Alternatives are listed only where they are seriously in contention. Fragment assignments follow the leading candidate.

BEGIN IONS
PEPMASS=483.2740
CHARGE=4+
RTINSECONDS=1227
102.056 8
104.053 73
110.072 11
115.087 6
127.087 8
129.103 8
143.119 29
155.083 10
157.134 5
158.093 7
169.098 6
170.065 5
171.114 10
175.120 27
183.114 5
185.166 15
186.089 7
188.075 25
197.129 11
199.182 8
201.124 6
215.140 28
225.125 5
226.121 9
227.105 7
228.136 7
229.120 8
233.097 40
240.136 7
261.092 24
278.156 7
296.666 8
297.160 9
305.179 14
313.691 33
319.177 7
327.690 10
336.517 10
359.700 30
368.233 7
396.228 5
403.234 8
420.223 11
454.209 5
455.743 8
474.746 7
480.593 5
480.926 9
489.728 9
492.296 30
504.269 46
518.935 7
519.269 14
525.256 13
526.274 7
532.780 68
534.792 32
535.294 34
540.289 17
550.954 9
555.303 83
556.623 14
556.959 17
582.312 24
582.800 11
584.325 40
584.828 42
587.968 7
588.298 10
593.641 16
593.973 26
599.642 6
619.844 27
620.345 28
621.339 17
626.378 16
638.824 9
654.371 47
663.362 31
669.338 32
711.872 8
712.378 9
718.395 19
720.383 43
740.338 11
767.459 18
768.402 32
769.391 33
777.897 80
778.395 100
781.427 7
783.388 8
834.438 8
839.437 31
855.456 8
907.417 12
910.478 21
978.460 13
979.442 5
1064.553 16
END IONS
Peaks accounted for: b5 = 555.303, y10 2+ = 532.780, b6 = 654.371, y9 2+ = 504.269, y15 3+ = 535.294, y5 = 669.338, y6 = 768.402, y7 = 839.437, y1 = 175.120, y11 2+ = 582.312, y8 = 910.478, b7 = 767.459, y4 = 540.289, a6 = 626.378, y10 = 1064.553, imm(H) = 110.072, y7 2+ = 420.223, b6 2+ = 327.690, y9 3+ = 336.517, int(GPAA) = 297.160, int(GPA) = 226.121, imm(E) = 102.056, b2-NH3 2+ = 127.087, y8 2+ = 455.743, y3 = 403.234, b6-NH3 2+ = 319.177, int(PAA) = 240.136, y1-NH3 = 158.093, b5 2+ = 278.156
Ranked matches:
#1 IRGNNVLVGPAAVEHLDR [very strong]
Modified residues: none
Monoisotopic mass: 1929.0544 Da
Share of listed intensity explained: 33%
Protein: Uncharacterized protein (DEACI_0292, A0A8S0XAB8)
Precursor neutral mass: 1929.067 Da
Residues the ladder does not order: I1-G3, L16-D17
Probable co-eluting peptide: MEIDNSAVGRHPEFGIR, 4+, precursor 482.74. Ions: b2 = 261.092, y4 = 492.296, y5 = 621.339, y6 = 718.395, y7 = 855.456

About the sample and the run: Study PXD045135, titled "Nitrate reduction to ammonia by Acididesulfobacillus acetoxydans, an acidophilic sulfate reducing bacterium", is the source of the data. Derived from Acididesulfobacillus acetoxydans. Conditions of this sample: strain: DSM 29876; material: cells; medium: anoxic basal medium with glycerol and yeast extract; time: mid-exponential phase; treatment: nitrate as electron acceptor (20 mM nitrate). Digest: trypsin. Spectra were recorded on Orbitrap Exploris 480 using HCD fragmentation.